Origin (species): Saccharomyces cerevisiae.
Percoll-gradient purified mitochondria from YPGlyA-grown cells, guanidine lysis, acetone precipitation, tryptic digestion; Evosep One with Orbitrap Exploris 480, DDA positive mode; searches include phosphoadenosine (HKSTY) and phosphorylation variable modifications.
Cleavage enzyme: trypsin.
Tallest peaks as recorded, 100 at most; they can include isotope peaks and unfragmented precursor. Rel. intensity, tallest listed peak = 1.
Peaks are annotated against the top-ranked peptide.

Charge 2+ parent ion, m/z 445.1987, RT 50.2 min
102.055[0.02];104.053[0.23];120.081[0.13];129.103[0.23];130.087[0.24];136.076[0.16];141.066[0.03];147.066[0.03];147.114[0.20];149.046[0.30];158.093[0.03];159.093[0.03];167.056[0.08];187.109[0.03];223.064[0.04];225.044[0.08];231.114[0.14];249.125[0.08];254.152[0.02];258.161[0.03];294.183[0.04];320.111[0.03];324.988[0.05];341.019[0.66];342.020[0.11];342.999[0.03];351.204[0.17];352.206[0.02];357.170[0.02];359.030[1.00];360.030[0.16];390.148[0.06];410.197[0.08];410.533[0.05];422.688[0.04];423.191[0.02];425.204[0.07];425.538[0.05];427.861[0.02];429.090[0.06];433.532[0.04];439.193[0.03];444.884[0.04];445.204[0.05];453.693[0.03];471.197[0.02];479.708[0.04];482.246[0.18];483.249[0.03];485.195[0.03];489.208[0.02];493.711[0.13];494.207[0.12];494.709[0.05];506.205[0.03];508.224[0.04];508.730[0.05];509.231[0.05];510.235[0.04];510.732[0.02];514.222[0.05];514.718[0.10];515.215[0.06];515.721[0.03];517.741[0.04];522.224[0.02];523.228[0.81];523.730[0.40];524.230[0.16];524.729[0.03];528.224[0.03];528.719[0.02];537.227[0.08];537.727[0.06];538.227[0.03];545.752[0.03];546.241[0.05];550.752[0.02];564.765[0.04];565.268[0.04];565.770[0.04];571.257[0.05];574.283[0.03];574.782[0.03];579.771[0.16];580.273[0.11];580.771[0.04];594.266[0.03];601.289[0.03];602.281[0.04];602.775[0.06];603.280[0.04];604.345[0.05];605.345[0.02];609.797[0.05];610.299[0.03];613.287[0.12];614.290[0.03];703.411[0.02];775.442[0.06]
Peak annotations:
y(1)-NH3	130.087
Imm-M	104.053
y(1)-H2O	129.103
y(1)	147.114
y(4)	482.246
y(3)	351.204
Imm-F	120.081
y(5)	613.287
a(2)	249.125
b(3)-H2O	390.148
precursor++	445.204
y(2)	294.183
y(4) M+1	483.249
y(5) M+1	614.290
y(3) M+1	352.206
a(1)	102.055
Peptide call: EFMMGFK
Certainty: 0.90
Mods: none | Chemical formula: C41H60N8O10S2 | Precursor mass error: -5.1 ppm | Share of listed intensity explained: 20% | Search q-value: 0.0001 | From protein: Small ribosomal subunit protein bS21m (MRP21, P38175) | Residues: 157-163 | Residues whose order the peaks leave open: E1-F2